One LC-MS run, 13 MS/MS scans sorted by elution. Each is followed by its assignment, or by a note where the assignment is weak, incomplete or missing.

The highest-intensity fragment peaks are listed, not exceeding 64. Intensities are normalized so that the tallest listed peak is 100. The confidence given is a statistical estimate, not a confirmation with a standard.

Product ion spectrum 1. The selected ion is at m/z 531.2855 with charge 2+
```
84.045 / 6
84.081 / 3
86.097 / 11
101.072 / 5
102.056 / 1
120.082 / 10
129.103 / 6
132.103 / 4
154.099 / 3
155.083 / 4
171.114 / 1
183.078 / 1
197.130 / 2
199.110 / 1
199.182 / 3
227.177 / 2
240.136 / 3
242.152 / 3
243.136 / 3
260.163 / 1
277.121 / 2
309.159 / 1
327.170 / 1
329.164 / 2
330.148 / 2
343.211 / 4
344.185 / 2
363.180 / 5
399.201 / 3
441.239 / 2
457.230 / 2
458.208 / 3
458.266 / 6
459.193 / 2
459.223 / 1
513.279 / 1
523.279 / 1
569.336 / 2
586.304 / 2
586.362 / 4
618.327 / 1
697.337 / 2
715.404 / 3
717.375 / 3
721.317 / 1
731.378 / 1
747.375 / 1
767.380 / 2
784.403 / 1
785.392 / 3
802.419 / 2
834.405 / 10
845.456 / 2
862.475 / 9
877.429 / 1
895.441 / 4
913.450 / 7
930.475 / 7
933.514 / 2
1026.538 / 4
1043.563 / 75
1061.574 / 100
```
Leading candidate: QAFEKPTQI
Confidence in the match: 0.99
Elemental formula: C48H76N12O15 | Monoisotopic mass: 1060.5553 Da | Matched intensity: 59% | Protein: Polycomb protein SUZ12 (SUZ12, Q15022) | Residues: 88-96
Labelled peaks:
| m/z | ion |
|---|---|
| 84.045 | imm(E-H2O) |
| 84.081 | imm(K-NH3) |
| 86.097 | imm(L/I) |
| 101.072 | a1+ |
| 102.056 | imm(E) |
| 120.082 | imm(F) |
| 132.103 | y1+ |
| 183.078 | b2-NH3+ |
| 242.152 | y2-H2O+ |
| 243.136 | y2-NH3+ |
| 260.163 | y2+ |
| 309.159 | int PTQ-H2O |
| 327.170 | int PTQ |
| 329.164 | b3-H2O+ |
| 330.148 | b3-NH3+ |
| 344.185 | y3-NH3+ |
| 441.239 | y4-NH3+ |
| 457.230 | b8-NH3++ |
| 458.208 | b4-H2O+ |
| 458.266 | y4+ |
| 459.193 | b4-NH3+ |
| 569.336 | y5-NH3+ |
| 586.304 | b5-H2O+ |
| 586.362 | y5+ |
| 715.404 | y6+ |
| 784.403 | b7-H2O+ |
| 785.392 | b7-NH3+ |
| 802.419 | b7+ |
| 845.456 | y7-NH3+ |
| 862.475 | y7+ |
| 913.450 | b8-NH3+ |
| 930.475 | b8+ |
| 933.514 | y8+ |
| 1061.574 | p+ |

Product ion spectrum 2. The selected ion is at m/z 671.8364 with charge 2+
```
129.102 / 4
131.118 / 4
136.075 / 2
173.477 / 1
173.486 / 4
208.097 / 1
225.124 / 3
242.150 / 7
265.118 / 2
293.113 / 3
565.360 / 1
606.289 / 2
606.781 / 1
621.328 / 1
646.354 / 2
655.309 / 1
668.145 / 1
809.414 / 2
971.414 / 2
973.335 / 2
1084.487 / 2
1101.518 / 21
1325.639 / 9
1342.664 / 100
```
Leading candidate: LQYEYKANSNL
Confidence in the match: 0.90
Elemental formula: C60H91N15O20 | Monoisotopic mass: 1341.6565 Da | Matched intensity: 80% | Protein: U5 small nuclear ribonucleoprotein 200 kDa helicase (SNRNP200, O75643) | Residues: 9-19
Labelled peaks:
| m/z | ion |
|---|---|
| 136.075 | imm(Y) |
| 225.124 | b2-NH3+ |
| 242.150 | b2+ |
| 606.289 | b10++ |
| 606.781 | y10-NH3++ |
| 646.354 | y6+ |
| 809.414 | y7+ |
| 1084.487 | y9-NH3+ |
| 1101.518 | y9+ |
| 1342.664 | p+ |

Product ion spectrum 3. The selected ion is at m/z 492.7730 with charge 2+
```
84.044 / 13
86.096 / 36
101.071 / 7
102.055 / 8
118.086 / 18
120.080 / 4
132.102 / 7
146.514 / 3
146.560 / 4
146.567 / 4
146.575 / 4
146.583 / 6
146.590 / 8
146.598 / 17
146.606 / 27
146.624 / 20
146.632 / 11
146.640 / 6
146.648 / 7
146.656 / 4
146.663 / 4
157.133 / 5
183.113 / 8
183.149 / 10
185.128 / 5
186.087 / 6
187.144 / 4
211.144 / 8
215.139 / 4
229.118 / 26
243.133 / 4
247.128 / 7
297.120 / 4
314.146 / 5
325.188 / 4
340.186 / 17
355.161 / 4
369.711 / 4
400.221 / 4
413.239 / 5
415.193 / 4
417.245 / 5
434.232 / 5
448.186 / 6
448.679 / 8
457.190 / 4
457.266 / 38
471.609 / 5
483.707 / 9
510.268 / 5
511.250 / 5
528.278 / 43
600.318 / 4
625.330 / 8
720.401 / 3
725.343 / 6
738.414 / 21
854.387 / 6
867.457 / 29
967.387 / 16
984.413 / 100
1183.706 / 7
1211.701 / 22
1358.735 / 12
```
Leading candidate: ITQGQPLEV
Confidence in the match: 0.98
Elemental formula: C43H73N11O15 | Monoisotopic mass: 983.5288 Da | Matched intensity: 43% | Protein: Protein O-mannosyl-transferase 1 (POMT1, Q9Y6A1) | Residues: 313-321
Labelled peaks:
| m/z | ion |
|---|---|
| 84.044 | imm(E-H2O) |
| 86.096 | imm(L/I) |
| 101.071 | imm(Q) |
| 102.055 | imm(E) |
| 118.086 | y1+ |
| 187.144 | a2+ |
| 215.139 | b2+ |
| 229.118 | y2-H2O+ |
| 247.128 | y2+ |
| 314.146 | int QGQ |
| 325.188 | b3-H2O+ |
| 340.186 | int PLE |
| 400.221 | b4+ |
| 415.193 | int TQGQ |
| 457.266 | y4+ |
| 510.268 | b5-H2O+ |
| 511.250 | b5-NH3+ |
| 528.278 | b5+ |
| 625.330 | b6+ |
| 720.401 | b7-H2O+ |
| 738.414 | b7+ |
| 867.457 | b8+ |

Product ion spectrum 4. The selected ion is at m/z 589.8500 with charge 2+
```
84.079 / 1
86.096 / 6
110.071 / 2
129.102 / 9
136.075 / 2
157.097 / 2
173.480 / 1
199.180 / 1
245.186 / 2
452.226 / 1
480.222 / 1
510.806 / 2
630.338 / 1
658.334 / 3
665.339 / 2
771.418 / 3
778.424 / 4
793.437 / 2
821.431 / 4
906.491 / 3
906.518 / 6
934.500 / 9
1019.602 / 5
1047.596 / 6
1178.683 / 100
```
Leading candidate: GVADHKGGVLLL
Confidence in the match: 0.98
Elemental formula: C53H91N15O15 | Monoisotopic mass: 1177.6819 Da | Matched intensity: 80% | Protein: Proton-coupled zinc antiporter SLC30A5 (SLC30A5, Q8TAD4) | Residues: 199-210
Labelled peaks:
| m/z | ion |
|---|---|
| 86.096 | imm(L/I) |
| 110.071 | imm(H) |
| 129.102 | a2+ |
| 157.097 | b2+ |
| 245.186 | y2+ |
| 452.226 | a5+ |
| 480.222 | b5+ |
| 665.339 | b7+ |
| 793.437 | a9+ |
| 821.431 | b9+ |
| 1019.602 | a11+ |
| 1047.596 | b11+ |
| 1178.683 | p+ |

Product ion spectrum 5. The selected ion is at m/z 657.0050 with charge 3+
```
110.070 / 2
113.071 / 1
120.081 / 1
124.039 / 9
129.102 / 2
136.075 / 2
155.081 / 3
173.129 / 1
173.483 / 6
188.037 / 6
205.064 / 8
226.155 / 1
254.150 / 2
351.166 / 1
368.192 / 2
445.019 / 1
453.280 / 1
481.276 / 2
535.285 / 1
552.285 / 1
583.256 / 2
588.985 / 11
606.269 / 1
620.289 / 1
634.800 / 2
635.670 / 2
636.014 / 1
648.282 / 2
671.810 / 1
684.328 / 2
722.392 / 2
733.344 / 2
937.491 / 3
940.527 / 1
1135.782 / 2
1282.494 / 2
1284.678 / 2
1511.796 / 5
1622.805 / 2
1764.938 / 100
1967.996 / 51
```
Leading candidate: GM(+15.99)PGVNIAYLNTGIGGHKGP
Confidence in the match: 0.90
Elemental formula: C86H137N25O26S | Monoisotopic mass: 1967.9887 Da | Matched intensity: 58% | Protein: Transcriptional repressor p66-beta (GATAD2B, Q8WXI9) | Residues: 547-566
Labelled peaks:
| m/z | ion |
|---|---|
| 110.070 | imm(H) |
| 136.075 | imm(Y) |
| 155.081 | y2-H2O+ |
| 205.064 | b2+ |
| 254.150 | int PGV |
| 368.192 | int PGVN |
| 481.276 | int PGVNI |
| 552.285 | y6+ |
| 588.985 | y18+++ |
| 635.670 | p-CH4SO+++ |
| 722.392 | y8+ |
| 937.491 | y10+ |
| 1284.678 | y13+ |
| 1511.796 | y15+ |
| 1764.938 | y18+ |

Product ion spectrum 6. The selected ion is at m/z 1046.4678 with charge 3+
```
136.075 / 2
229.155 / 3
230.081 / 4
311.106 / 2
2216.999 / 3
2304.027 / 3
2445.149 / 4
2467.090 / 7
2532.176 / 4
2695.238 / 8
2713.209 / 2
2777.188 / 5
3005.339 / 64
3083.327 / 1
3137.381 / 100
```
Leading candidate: unidentified

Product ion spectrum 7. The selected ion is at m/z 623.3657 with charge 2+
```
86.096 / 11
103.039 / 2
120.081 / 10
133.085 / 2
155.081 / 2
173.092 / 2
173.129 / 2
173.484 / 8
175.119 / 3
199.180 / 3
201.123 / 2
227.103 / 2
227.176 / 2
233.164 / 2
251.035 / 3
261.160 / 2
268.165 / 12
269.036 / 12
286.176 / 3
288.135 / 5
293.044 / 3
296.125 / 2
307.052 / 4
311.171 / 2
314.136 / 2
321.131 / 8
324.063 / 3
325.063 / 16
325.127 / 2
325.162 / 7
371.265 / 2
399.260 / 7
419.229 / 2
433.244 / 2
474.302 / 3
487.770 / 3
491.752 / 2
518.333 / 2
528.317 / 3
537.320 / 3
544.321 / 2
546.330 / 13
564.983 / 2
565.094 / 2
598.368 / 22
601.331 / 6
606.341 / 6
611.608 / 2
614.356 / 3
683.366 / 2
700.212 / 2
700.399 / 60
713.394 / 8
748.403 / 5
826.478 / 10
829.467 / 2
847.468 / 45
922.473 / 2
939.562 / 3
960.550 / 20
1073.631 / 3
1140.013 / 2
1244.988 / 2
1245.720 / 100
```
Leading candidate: ATLLFPESIRV
Confidence in the match: 0.95
Elemental formula: C58H96N14O16 | Monoisotopic mass: 1244.7129 Da | Matched intensity: 66% | Protein: TBC1 domain family member 9B (TBC1D9B, Q66K14) | Residues: 209-219
Labelled peaks:
| m/z | ion |
|---|---|
| 86.096 | imm(L/I) |
| 120.081 | imm(F) |
| 155.081 | b2-H2O+ |
| 173.092 | b2+ |
| 173.129 | int SI-CO |
| 199.180 | int LL-CO |
| 201.123 | int SI |
| 227.103 | int PE |
| 227.176 | int LL |
| 233.164 | int LF-CO |
| 261.160 | int LF |
| 268.165 | b3-H2O+ |
| 286.176 | b3+ |
| 296.125 | int PES-H2O |
| 314.136 | int PES |
| 371.265 | a4+ |
| 399.260 | b4+ |
| 474.302 | y4+ |
| 518.333 | a5+ |
| 528.317 | b5-H2O+ |
| 537.320 | y9++ |
| 546.330 | b5+ |
| 614.356 | p-H2O++ |
| 683.366 | y6-NH3+ |
| 700.399 | y6+ |
| 847.468 | y7+ |
| 960.550 | y8+ |
| 1073.631 | y9+ |
| 1245.720 | p+ |

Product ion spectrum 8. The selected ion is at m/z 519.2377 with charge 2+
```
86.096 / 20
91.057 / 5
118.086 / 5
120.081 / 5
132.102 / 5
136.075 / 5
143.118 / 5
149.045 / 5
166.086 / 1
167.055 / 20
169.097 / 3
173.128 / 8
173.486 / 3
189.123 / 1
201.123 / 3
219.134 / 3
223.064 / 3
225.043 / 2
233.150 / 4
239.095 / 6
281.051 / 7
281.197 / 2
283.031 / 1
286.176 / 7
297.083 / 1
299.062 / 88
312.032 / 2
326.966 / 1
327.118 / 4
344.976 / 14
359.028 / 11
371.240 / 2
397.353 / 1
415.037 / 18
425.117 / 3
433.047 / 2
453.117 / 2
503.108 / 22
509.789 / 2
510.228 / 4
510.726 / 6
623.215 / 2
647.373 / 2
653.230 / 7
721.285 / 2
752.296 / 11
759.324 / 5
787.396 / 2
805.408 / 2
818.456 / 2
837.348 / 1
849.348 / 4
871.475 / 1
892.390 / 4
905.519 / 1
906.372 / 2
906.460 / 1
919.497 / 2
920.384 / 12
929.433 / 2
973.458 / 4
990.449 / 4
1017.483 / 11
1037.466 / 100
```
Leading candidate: no reliable match

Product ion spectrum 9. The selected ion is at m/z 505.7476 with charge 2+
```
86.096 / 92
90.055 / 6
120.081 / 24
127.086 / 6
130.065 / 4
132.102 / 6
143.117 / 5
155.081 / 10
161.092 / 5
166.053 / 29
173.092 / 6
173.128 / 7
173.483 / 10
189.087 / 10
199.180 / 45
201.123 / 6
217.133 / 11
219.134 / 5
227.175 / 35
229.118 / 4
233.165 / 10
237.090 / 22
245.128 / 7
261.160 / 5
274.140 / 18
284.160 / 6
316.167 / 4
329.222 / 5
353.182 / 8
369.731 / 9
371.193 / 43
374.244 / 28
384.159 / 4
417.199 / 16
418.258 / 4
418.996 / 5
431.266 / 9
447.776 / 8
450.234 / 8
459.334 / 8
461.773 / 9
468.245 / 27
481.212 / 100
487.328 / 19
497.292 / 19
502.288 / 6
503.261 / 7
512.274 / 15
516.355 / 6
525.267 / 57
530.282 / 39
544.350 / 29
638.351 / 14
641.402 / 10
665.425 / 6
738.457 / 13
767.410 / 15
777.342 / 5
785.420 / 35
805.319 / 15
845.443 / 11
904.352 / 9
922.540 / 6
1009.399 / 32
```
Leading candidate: TSLDIPFAM(+15.99)
Confidence in the match: 0.98
Elemental formula: C45H71N9O15S | Monoisotopic mass: 1009.4790 Da | Matched intensity: 37% | Protein: Autophagy-related protein 13 (ATG13, O75143) | Residues: 388-396
Labelled peaks:
| m/z | ion |
|---|---|
| 86.096 | imm(L/I) |
| 120.081 | imm(F) |
| 161.092 | a2+ |
| 166.053 | y1+ |
| 173.092 | y2-CH4SO+ |
| 189.087 | b2+ |
| 237.090 | y2+ |
| 284.160 | b3-H2O+ |
| 316.167 | int PFA |
| 384.159 | y3+ |
| 417.199 | b4+ |
| 481.212 | y4+ |
| 502.288 | a5+ |
| 512.274 | b5-H2O+ |
| 530.282 | b5+ |
| 845.443 | b8+ |
Looks chimeric with: IIFIGPPPSA (2+), giving y1+ 90.055, b2+ 227.175, y3+ 274.140, y4+ 371.193, b3+ 374.244, y5+ 468.245, b4+ 487.328, y6+ 525.267, b5+ 544.350, y7+ 638.351, b6+ 641.402, b7+ 738.457, y8+ 785.420, b9+ 922.540

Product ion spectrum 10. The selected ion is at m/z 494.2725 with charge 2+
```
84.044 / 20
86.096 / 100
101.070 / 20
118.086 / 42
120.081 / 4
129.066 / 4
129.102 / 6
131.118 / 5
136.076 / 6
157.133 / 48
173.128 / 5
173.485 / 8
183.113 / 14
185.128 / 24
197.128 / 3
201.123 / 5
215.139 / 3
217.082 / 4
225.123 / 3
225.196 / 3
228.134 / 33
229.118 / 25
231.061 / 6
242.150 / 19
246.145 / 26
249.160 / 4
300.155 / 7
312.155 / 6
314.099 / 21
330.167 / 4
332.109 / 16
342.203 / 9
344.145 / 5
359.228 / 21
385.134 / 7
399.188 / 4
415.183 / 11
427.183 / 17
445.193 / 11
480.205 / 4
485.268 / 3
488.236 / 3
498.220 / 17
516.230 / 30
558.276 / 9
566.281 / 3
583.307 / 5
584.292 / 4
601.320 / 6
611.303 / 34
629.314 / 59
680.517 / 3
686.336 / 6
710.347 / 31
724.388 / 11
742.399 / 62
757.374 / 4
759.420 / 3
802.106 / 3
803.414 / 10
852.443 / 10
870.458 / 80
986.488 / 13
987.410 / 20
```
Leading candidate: ISELDAIQV
Confidence in the match: 0.95
Elemental formula: C43H74N10O16 | Monoisotopic mass: 986.5284 Da | Matched intensity: 71% | Protein: Alanine aminotransferase 2 (GPT2, Q8TD30) | Residues: 223-231
Labelled peaks:
| m/z | ion |
|---|---|
| 84.044 | imm(E-H2O) |
| 86.096 | imm(L/I) |
| 101.070 | imm(Q) |
| 118.086 | y1+ |
| 157.133 | int AI-CO |
| 173.128 | a2+ |
| 183.113 | b2-H2O+ |
| 185.128 | int AI |
| 201.123 | b2+ |
| 217.082 | int SE |
| 228.134 | y2-H2O+ |
| 229.118 | y2-NH3+ |
| 242.150 | int IQ |
| 246.145 | y2+ |
| 300.155 | int LDA |
| 312.155 | b3-H2O+ |
| 330.167 | b3+ |
| 342.203 | y3-NH3+ |
| 359.228 | y3+ |
| 445.193 | int SELD |
| 485.268 | p-H2O++ |
| 558.276 | b5+ |
| 601.320 | a6+ |
| 611.303 | b6-H2O+ |
| 629.314 | b6+ |
| 724.388 | b7-H2O+ |
| 742.399 | b7+ |
| 852.443 | b8-H2O+ |
| 870.458 | b8+ |

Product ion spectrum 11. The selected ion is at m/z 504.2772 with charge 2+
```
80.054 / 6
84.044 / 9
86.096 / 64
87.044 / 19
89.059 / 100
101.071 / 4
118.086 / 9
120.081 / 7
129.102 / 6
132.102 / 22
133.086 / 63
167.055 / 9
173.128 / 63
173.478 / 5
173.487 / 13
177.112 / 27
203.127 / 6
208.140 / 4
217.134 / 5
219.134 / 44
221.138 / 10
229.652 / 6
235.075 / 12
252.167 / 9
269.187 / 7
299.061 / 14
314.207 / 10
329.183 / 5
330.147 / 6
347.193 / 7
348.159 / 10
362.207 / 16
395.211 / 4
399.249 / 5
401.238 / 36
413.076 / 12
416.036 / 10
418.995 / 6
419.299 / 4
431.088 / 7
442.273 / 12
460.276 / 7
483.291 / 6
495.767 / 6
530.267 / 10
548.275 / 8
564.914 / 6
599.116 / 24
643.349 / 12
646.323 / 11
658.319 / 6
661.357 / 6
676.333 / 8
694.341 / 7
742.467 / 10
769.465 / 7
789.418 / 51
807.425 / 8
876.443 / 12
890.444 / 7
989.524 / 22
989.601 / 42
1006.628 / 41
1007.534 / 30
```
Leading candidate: SLLSM(+15.99)LQSL
Confidence in the match: 0.98
Elemental formula: C43H78N10O15S | Monoisotopic mass: 1006.5369 Da | Matched intensity: 39% | Protein: F-BAR and double SH3 domains protein 2 (FCHSD2, O94868) | Residues: 532-540
Labelled peaks:
| m/z | ion |
|---|---|
| 84.044 | imm(Q-NH3) |
| 86.096 | imm(L/I) |
| 101.071 | imm(Q) |
| 132.102 | y1+ |
| 173.128 | a2+ |
| 219.134 | y2+ |
| 314.207 | b3+ |
| 329.183 | y3-H2O+ |
| 330.147 | int LSM(+15.99)-H2O |
| 347.193 | y3+ |
| 348.159 | int LSM(+15.99) |
| 401.238 | b4+ |
| 460.276 | y4+ |
| 530.267 | b5-H2O+ |
| 548.275 | b5+ |
| 643.349 | b6-H2O+ |
| 661.357 | b6+ |
| 676.333 | y6-H2O+ |
| 694.341 | y6+ |
| 789.418 | b7+ |
| 807.425 | y7+ |
| 876.443 | b8+ |

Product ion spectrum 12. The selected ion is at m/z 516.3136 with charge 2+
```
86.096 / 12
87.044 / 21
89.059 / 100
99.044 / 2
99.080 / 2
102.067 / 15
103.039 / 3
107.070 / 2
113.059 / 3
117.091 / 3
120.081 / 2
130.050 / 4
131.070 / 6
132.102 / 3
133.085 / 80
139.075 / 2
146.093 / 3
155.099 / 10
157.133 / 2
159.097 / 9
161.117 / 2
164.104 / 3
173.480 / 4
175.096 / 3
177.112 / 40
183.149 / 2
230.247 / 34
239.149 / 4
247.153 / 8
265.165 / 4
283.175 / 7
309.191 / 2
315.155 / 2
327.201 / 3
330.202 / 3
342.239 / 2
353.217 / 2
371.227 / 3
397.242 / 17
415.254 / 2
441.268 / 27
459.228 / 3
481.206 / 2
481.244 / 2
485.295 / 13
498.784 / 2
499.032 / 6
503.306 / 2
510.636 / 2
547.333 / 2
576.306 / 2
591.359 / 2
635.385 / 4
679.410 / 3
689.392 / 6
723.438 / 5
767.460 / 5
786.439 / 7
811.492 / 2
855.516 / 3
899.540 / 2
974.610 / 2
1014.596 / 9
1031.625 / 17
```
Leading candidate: unidentified

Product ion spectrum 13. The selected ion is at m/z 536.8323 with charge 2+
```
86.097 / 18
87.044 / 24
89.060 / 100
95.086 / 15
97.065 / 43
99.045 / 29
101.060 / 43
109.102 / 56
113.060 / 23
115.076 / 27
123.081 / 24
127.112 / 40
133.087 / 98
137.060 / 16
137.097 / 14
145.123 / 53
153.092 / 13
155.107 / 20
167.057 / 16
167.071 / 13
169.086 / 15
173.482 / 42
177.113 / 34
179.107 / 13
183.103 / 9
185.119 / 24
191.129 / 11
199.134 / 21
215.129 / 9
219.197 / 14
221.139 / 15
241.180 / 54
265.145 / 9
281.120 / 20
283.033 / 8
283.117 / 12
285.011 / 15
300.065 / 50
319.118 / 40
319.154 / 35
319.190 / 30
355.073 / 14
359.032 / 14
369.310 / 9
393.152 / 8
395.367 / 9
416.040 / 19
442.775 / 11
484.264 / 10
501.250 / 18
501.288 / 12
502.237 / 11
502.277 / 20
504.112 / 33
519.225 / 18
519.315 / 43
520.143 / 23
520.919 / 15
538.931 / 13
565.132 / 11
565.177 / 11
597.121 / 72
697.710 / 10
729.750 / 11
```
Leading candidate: none found

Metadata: Sample origin: Homo sapiens. No digest: the peptides were measured without adding a protease. The data come from Orbitrap Fusion.